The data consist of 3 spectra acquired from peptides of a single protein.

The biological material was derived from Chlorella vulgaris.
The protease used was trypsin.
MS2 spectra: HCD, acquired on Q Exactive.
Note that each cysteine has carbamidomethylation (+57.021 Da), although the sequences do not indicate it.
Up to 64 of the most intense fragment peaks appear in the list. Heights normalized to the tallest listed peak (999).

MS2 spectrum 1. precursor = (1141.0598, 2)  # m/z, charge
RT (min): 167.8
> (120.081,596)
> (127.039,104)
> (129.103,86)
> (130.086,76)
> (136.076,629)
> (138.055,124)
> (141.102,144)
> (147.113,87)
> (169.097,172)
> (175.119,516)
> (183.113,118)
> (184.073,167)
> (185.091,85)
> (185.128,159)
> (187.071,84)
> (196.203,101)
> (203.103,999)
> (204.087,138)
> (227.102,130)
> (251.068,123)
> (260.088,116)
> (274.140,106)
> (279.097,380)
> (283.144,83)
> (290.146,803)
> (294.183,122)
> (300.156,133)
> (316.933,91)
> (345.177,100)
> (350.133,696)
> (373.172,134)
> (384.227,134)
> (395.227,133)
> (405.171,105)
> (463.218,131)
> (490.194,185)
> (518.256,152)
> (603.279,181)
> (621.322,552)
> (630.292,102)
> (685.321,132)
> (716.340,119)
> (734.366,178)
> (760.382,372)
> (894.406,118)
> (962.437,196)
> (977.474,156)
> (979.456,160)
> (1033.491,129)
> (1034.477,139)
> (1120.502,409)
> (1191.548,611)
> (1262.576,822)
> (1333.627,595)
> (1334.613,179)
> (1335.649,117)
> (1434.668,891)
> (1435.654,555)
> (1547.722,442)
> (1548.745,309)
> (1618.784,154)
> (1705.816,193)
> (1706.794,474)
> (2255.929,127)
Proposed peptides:
  YDALLSALTAAASASDLELDDR: very high
Marked peaks:
- immonium Y, 136.076
- y1, 175.119
- internal AL, 185.128
- internal DA, 187.071
- b2, 279.097
- y2, 290.146
- internal DAL, 300.156
- b3, 350.133
- y3, 405.171
- b4, 463.218
- y4, 518.256
- b7, 734.366
- y6, 760.382
- y8, 962.437
- y9, 1033.491
- y10, 1120.502
- y11, 1191.548
- y12, 1262.576
- y13, 1333.627
- y14, 1434.668
- y16, 1618.784
- y17, 1705.816

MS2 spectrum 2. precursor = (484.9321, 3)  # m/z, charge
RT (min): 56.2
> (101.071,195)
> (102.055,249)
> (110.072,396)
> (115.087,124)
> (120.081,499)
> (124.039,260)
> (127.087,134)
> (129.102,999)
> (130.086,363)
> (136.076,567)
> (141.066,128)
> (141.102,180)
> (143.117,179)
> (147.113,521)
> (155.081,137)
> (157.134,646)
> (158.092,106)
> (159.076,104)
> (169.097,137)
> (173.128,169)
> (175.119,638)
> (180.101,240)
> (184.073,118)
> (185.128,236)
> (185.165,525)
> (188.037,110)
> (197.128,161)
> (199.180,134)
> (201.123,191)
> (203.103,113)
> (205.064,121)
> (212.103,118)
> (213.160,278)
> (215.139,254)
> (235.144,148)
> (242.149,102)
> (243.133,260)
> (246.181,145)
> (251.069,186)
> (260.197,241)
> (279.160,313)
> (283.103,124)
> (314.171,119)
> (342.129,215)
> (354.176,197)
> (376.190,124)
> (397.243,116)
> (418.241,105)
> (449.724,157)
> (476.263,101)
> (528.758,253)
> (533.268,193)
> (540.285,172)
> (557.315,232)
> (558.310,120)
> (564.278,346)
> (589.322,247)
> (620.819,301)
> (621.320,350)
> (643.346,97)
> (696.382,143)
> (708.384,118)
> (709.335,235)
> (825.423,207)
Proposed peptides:
  VLLASAPEDPERR: very high
Marked peaks:
- immonium E, 102.055
- y1-NH3, 158.092
- y1, 175.119
- a2, 185.165
- b2, 213.160
- y4^2, 279.160
- internal PED, 342.129
- y7^2, 449.724
- y9^2, 528.758
- y4-NH3, 540.285
- y4, 557.315
- y10^2, 564.278
- y11^2, 620.819
- y11^2+i, 621.320

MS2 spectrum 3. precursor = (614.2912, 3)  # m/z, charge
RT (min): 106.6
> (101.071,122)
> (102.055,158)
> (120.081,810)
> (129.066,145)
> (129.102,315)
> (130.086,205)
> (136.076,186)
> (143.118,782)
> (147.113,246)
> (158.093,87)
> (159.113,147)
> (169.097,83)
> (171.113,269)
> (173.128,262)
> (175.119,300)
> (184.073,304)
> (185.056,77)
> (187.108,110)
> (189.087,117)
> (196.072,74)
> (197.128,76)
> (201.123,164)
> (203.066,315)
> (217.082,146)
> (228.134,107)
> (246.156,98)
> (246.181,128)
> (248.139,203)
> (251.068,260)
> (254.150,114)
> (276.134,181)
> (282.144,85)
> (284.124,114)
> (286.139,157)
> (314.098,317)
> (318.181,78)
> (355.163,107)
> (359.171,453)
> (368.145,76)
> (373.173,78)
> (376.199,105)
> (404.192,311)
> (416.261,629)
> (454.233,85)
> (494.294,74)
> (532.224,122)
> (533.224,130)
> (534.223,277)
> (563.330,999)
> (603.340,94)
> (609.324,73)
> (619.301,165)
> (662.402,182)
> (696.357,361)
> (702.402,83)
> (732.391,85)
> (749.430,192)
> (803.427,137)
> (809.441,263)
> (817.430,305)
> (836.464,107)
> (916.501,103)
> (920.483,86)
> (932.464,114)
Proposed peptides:
  GIDSVSEDDSSSVFGLAR: very high
Marked peaks:
- immonium E, 102.055
- immonium F, 120.081
- a2, 143.118
- y1-NH3, 158.093
- b2, 171.113
- y1, 175.119
- y2, 246.156
- b3, 286.139
- internal FGL, 318.181
- b4-H2O, 355.163
- b4, 373.173
- y4, 416.261
- b5-H2O, 454.233
- y5, 563.330
- y6, 662.402
- y7, 749.430
- y8, 836.464

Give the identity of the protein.
Uncharacterized protein (D9Q98_003175, A0A9D4TS88).

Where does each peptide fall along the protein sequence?
GIDSVSEDDSSSVFGLAR (258-275), YDALLSALTAAASASDLELDDR (335-356), VLLASAPEDPERR (362-374).

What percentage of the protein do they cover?
Coverage: 53 of 531 residues, 10%.